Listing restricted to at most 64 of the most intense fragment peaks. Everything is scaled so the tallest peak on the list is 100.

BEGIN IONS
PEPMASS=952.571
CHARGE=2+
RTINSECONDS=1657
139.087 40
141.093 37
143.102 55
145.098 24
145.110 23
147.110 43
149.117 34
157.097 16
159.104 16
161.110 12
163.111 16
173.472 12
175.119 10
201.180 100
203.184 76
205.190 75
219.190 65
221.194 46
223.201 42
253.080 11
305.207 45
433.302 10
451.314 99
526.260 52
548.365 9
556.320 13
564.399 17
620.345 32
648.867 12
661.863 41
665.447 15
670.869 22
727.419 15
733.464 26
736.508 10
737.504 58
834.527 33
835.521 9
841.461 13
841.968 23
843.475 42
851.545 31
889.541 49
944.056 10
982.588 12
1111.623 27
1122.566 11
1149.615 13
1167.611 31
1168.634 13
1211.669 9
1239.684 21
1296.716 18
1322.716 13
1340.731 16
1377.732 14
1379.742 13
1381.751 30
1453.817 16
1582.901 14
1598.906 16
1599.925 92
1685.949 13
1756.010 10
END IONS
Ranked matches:
#1 [iTRAQ8plex]-K[iTRAQ8plex]NMEQTIK[iTRAQ8plex] (near certain, 99%)
Formula: C62[13C]21H146N21[15N]3O23S; Theoretical neutral mass: 1903.1329 Da; Intensity explained: 32%; Neutral mass: 1903.127 Da; Order not fixed by the main ion series: none
Labelled peaks: 451.31 (y1+), 737.50 (b1+), 305.21 (whole tag), 661.86 (b6-H2O++), 834.53 (b2-NH3+), 620.35 (b5++), 1167.61 (y7+), 851.55 (b2+), 1111.62 (b4+), 670.87 (b6++), 1239.68 (b5+), 564.40 (y2+), 1453.82 (b7+), 1340.73 (b6+), 665.45 (y3+), 727.42 (b7++), 1149.62 (y7-H2O+), 1322.72 (b6-H2O+), 556.32 (b4++), 982.59 (b3+), 433.30 (y1-H2O+), 944.06 (prec-NH3++)

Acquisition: The material is from Sus scrofa domesticus. Sample conditions: run type: fraction series; strain: Duroc x Landrace x Large White crossbred; material: longissimus dorsi skeletal muscle; multiplexed diets: control (1.31% lysine), lysine deficiency (0.83% lysine), lysine rescue, pooled reference; fraction: 12. Digest: trypsin. Tandem mass spectra were obtained on Orbitrap Fusion by means of HCD fragmentation.